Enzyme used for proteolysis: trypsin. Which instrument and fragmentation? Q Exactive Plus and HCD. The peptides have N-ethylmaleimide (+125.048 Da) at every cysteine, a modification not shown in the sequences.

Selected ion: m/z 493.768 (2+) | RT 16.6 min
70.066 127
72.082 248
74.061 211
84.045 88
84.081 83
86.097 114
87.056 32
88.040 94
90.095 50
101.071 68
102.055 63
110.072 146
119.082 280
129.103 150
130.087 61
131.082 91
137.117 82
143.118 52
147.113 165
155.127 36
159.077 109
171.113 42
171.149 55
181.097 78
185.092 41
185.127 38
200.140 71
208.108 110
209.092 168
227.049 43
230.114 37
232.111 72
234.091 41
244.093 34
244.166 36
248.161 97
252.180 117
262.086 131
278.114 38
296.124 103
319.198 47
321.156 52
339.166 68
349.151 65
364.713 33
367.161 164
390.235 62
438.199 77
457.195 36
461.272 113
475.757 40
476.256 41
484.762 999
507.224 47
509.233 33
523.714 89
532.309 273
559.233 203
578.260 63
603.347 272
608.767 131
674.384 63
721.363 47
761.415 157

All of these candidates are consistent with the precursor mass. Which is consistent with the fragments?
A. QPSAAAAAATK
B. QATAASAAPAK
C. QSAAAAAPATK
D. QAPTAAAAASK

Select A (QPSAAAAAATK). Matches among the b and y ions: 9 for A, 1 for B, 3 for C and 1 for D.

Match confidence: 0.99
Peak annotations: y1 +K = 147.113; y2 +T = 248.161; y3 +A = 319.198; y4 +A = 390.235; y5 +A = 461.272; y6 +A = 532.309; y7 +A = 603.347; y8 +A = 674.384; y9 +S = 761.415; y1-H2O = 129.103; y1-NH3 = 130.087; b2-H2O = 208.108; b2-NH3 = 209.092; b3-NH3 = 296.124; b4-NH3 = 367.161; b5-NH3 = 438.199; b6-NH3 = 509.233; b9-H2O = 721.363; a1 = 101.071; parent-H2O++ = 484.762; int(SA-CO) = 131.082; int(SA) = 159.077; int(PS) = 185.092; int(SAA) = 230.114; imm. P = 70.066; imm. T = 74.061; imm. Q-NH3 = 84.045; imm. K-NH3 = 84.081